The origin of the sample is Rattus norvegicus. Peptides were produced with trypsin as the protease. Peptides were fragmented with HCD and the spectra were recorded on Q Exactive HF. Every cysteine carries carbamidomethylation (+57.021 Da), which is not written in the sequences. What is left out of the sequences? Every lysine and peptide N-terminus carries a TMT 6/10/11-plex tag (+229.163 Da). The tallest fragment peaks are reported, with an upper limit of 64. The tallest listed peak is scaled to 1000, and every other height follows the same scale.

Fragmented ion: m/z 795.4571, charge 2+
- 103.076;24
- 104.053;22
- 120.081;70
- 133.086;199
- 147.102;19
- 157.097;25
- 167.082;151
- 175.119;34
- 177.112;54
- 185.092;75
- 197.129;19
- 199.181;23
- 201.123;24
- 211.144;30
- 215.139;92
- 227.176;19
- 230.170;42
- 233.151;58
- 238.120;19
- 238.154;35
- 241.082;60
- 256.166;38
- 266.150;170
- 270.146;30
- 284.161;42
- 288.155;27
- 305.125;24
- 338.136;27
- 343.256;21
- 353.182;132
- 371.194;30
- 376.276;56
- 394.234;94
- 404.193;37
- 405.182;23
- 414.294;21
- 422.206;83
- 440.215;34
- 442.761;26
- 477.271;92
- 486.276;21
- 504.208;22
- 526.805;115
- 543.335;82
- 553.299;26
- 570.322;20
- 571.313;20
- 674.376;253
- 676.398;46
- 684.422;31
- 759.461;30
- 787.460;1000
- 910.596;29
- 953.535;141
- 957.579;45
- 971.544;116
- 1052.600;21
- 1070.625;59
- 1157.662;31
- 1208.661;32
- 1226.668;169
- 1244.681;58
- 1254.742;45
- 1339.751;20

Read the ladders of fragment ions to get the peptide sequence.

The neutral mass of the precursor (m/z 795.4571, 2+) is 1588.900 Da.

Starting from a proton (1.007), the b series reads from the N-terminus:
b1 343.256: +342.249 = L/I with the terminal +229.16
b2 414.294: +71.038 = A
b3 543.335: +129.041 = E
b4 674.376: +131.041 = M
b5 787.460: +113.084 = L/I
b7 971.544: +184.084 = perhaps P + S (order unknown)
b8 1070.625: +99.081 = V
b9 1157.662: +87.037 = S
b10 1244.681: +87.019 = S
Subtract the last b ion from the whole peptide (MH+, less water): 327.22 = a gap (residues unknown)

These steps get as far as LAEML[184.084 Da]VSS[327.22 Da], leaving the gaps open. I and L are not distinguished.

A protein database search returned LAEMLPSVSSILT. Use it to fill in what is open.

184.084 = PS (calculated 184.085)
327.22 = ILT (calculated 327.216)
Total: 1588.895 Da calculated, 1588.900 Da from the precursor.

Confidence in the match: 99%
Peak identities: 233.151 is y2, 343.256 is b1, 414.294 is b2, 543.335 is b3, 674.376 is b4, 787.460 is b5, 971.544 is b7, 1070.625 is b8, 1157.662 is b9, 1244.681 is b10, 215.139 is y2-18, 953.535 is b7-18, 1052.600 is b8-18, 1226.668 is b10-18, 1339.751 is b11-18, 157.097 is internal-PS-28, 167.082 is internal-PS-18, 185.092 is internal-PS, 199.181 is internal-IL-28, 201.123 is internal-SI, 211.144 is internal-LP, 227.176 is internal-IL, 266.150 is internal-PSV-18, 270.146 is internal-SSI-18, 284.161 is internal-PSV, 288.155 is internal-SSI, 371.194 is internal-PSVS, 571.313 is internal-PSVSSI, 104.053 is M immonium, 230.170 is whole tag